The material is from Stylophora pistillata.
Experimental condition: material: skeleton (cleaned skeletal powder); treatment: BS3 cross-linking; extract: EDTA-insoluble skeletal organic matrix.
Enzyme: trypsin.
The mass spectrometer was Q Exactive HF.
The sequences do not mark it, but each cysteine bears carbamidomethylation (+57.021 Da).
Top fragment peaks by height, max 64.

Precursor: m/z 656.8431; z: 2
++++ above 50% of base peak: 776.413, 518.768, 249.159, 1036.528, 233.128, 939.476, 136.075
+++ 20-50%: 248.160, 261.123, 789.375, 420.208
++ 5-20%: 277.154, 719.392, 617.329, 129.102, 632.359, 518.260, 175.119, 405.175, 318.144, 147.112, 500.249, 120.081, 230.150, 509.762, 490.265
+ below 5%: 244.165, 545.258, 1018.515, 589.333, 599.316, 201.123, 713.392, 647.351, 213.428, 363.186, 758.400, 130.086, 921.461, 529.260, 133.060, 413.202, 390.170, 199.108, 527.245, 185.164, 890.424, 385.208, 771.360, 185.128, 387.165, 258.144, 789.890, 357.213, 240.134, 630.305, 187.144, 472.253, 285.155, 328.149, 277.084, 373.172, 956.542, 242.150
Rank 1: LYPYGSLVGDTK (99%)
Modified residues: none
Chemical formula: C61H93N13O19
Calculated monoisotopic mass: 1311.6711 Da
Mass error: +0.4 ppm
Backbone bonds with an ion: 9 of 11
Precursor neutral mass: 1311.672 Da
Residues whose order the peaks leave open: L1-Y2, L7-V8
Assigned peaks: 147.112 (y1), 248.160 (y2), 363.186 (y3), 420.208 (y4), 632.359 (y6), 719.392 (y7), 776.413 (y8), 939.476 (y9), 1036.528 (y10), 518.768 (y10 2+), 277.154 (b2), 129.102 (y1-H2O), 130.086 (y1-NH3), 230.150 (y2-H2O), 758.400 (y8-H2O), 921.461 (y9-H2O), 1018.515 (y10-H2O), 509.762 (y10-H2O 2+), 249.159 (a2), 201.123 (int. SL), 233.128 (int. YP-CO), 240.134 (int. GSL-H2O), 258.144 (int. GSL), 261.123 (int. YP), 318.144 (int. PYG), 357.213 (int. GSLV), 373.172 (int. VGDT), 385.208 (int. LVGD), 405.175 (int. PYGS), 518.260 (int. PYGSL), 617.329 (int. PYGSLV), 136.075 (immonium Y)